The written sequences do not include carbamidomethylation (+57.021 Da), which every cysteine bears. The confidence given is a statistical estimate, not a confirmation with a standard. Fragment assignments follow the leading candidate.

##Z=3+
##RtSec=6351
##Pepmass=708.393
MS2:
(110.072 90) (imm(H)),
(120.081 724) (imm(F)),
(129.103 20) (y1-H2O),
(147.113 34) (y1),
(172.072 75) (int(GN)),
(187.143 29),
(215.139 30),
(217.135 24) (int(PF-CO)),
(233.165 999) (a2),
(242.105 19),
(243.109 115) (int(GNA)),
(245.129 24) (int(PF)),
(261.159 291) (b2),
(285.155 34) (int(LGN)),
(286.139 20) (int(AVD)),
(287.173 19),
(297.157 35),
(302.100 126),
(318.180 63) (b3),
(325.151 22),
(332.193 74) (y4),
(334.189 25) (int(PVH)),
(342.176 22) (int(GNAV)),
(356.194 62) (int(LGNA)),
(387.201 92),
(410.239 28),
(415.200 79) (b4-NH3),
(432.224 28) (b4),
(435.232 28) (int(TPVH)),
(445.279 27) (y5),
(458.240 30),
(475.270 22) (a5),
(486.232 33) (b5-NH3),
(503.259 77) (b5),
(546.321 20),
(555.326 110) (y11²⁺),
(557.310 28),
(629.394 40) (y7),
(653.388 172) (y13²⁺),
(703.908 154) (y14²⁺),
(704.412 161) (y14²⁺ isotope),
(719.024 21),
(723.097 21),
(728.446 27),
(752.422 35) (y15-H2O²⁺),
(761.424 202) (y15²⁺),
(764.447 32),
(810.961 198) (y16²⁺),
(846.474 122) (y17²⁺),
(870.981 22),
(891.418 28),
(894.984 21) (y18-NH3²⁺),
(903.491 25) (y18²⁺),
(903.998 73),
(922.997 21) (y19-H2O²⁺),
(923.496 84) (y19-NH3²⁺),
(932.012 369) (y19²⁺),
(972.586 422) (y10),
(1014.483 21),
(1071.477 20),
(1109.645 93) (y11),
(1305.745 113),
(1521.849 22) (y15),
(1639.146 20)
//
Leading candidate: FLGNAVDTPVHPFVAILGGAK - 99%
Mods: none; Formula: C100H155N25O26; Explained intensity: 86%; Bond coverage: 13 of 20; Taxon: Liquorilactobacillus hordei; Observed mass: 2122.157 Da; Stretches of unproven order: F1-L2, P9-V10, P12-V14, A15-I16, G18-A20

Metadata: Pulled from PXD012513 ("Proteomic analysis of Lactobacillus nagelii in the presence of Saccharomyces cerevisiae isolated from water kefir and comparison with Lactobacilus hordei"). Sample conditions: organism: Liquorilactobacillus hordei; strain: TMW 1.1822; material: whole culture cells; treatment: none (single culture); time: 10 hour; medium: water kefir medium. The peptides result from digestion with trypsin. Spectra from Q Exactive HF, fragmentation method HCD.